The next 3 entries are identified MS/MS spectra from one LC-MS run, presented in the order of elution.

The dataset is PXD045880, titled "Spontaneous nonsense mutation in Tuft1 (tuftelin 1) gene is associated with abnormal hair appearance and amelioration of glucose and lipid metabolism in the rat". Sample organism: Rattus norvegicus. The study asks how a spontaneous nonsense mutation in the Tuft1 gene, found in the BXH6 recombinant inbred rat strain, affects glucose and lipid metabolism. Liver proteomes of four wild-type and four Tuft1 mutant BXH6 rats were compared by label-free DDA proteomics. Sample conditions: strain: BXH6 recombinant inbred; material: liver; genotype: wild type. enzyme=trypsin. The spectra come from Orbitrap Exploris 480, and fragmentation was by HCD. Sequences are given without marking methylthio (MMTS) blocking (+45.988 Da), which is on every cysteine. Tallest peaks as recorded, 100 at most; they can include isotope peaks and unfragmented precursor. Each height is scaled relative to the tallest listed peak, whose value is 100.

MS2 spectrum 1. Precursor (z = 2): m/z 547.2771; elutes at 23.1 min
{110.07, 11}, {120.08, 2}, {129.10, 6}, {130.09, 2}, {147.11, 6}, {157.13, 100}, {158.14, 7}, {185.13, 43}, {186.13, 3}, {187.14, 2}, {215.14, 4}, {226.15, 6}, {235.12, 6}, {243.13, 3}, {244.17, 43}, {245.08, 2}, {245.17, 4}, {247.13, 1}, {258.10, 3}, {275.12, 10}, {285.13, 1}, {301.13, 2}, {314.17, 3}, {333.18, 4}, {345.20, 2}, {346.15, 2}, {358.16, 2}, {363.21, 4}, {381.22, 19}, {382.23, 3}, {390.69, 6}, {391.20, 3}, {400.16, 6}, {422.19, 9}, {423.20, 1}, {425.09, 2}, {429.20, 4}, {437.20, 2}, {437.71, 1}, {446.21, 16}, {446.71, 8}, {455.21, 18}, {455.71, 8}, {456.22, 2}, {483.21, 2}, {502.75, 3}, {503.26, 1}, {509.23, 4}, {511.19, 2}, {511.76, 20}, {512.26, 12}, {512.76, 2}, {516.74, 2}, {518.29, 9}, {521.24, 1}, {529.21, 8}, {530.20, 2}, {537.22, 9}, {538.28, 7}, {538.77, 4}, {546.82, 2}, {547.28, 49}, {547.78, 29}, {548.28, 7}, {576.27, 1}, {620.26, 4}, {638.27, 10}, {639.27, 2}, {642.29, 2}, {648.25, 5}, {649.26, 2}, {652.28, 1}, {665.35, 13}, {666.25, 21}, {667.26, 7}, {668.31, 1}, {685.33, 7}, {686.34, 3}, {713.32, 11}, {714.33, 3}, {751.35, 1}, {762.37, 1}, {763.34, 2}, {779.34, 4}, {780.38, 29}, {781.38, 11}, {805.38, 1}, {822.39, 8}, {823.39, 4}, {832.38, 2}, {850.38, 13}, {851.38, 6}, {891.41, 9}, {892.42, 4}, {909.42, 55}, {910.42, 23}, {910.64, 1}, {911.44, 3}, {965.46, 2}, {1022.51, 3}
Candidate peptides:
1. ALEDFHHPK [secure, 99%]
Peak identities:
110.07,imm H
120.08,imm F
129.10,y1-H2O
130.09,y1-NH3
147.11,y1
157.13,a2
158.14,a2 isotope
185.13,b2
186.13,b2 isotope
215.14,int. LE-CO
226.15,y2-H2O
235.12,int. HP
243.13,int. LE
244.17,y2
245.08,int. ED
245.17,y2 isotope
247.13,int. HH-CO
275.12,int. HH
285.13,int. FH
314.17,b3
333.18,y5++
358.16,int. LED
363.21,y3-H2O
381.22,y3
382.23,y3 isotope
390.69,y6++
391.20,y6++ isotope
400.16,int. DFH
422.19,int. FHH
429.20,b4
446.21,y7-H2O++
446.71,y7-H2O++ isotope
455.21,y7++
455.71,y7++ isotope
456.22,y7++ 2nd isotope
502.75,y8-H2O++
503.26,y8-H2O++ isotope
511.76,y8++
512.26,y8++ isotope
512.76,y8++ 2nd isotope
518.29,y4
529.21,int. EDFH
530.20,int. EDFH isotope
537.22,int. DFHH
547.28,p++
547.78,p++ isotope
548.28,p++ 2nd isotope
576.27,b5
665.35,y5
685.33,a6
686.34,a6 isotope
713.32,b6
714.33,b6 isotope
762.37,y6-H2O
780.38,y6
781.38,y6 isotope
822.39,a7
823.39,a7 isotope
850.38,b7
851.38,b7 isotope
891.41,y7-H2O
892.42,y7-H2O isotope
909.42,y7
910.42,y7 isotope
1022.51,y8

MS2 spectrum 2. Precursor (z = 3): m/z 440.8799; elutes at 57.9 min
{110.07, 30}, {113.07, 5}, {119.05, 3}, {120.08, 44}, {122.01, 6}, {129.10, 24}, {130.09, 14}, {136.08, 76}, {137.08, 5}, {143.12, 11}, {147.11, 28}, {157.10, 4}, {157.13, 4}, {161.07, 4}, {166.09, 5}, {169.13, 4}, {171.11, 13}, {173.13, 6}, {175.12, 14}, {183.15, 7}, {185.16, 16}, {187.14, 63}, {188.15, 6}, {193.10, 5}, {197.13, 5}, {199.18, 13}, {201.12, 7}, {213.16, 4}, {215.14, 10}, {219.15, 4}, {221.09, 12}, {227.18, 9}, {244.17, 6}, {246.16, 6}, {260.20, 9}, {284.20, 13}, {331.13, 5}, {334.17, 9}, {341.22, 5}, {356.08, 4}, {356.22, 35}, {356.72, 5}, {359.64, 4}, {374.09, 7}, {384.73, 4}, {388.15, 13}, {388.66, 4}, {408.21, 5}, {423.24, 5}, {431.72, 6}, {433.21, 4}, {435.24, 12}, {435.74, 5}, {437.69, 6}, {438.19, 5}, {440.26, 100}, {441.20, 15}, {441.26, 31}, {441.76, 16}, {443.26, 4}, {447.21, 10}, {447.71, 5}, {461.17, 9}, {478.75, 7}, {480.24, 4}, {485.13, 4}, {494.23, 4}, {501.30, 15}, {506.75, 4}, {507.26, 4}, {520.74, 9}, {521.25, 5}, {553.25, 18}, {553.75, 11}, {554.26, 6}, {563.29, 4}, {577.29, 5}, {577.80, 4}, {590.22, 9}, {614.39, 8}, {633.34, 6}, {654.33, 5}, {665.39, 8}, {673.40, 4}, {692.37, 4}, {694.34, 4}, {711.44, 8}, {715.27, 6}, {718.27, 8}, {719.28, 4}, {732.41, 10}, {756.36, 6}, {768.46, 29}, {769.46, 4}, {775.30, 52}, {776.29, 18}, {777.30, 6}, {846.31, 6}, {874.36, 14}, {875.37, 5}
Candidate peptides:
1. YGLLVGGAECHR [secure, 99%]
Peak identities:
110.07,imm H
136.08,imm Y
137.08,imm Y isotope
175.12,y1
193.10,a2
221.09,b2
284.20,int. GLL
331.13,y5++
334.17,b3
359.64,y6++
388.15,y7++
388.66,y7++ isotope
437.69,y8++
461.17,y3
494.23,y9++
590.22,y4
718.27,y6
719.28,y6 isotope
775.30,y7
776.29,y7 isotope
874.36,y8
875.37,y8 isotope

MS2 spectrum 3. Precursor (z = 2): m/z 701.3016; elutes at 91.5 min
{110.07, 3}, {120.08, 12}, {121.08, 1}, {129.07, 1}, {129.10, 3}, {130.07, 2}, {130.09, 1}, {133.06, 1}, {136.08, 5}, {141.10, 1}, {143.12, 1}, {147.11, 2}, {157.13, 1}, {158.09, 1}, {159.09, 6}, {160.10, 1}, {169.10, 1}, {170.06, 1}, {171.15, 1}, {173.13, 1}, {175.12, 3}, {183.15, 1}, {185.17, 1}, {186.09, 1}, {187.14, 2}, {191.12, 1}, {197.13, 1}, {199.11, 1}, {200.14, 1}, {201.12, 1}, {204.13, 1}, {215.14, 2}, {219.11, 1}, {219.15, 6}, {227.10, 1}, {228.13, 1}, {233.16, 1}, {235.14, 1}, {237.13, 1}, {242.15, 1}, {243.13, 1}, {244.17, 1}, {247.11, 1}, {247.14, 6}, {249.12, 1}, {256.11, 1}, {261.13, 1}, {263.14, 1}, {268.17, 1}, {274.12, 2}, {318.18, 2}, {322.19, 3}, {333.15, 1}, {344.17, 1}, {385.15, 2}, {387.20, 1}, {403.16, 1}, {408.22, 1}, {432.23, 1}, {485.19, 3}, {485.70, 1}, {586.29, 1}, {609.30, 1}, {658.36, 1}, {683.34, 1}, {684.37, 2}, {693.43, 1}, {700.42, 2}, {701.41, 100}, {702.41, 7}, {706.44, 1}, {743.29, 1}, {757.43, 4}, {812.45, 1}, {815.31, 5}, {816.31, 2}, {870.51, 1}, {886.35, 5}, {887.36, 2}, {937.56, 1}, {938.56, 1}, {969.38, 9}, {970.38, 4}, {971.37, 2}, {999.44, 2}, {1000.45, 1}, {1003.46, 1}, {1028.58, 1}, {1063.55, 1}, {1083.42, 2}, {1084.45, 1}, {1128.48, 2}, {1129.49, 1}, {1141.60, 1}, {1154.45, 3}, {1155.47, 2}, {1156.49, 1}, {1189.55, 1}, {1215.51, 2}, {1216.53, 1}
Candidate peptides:
1. WSELAGCTADFR [secure, 99%]
Peak identities:
120.08,imm F
121.08,imm F isotope
158.09,y1-NH3
159.09,imm W
160.10,imm W isotope
175.12,y1
242.15,int. LAG
256.11,b2-H2O
274.12,b2
322.19,y2
385.15,b3-H2O
403.16,b3
609.30,y5
886.35,y8
887.36,y8 isotope
999.44,y9
1128.48,y10
1129.49,y10 isotope
1215.51,y11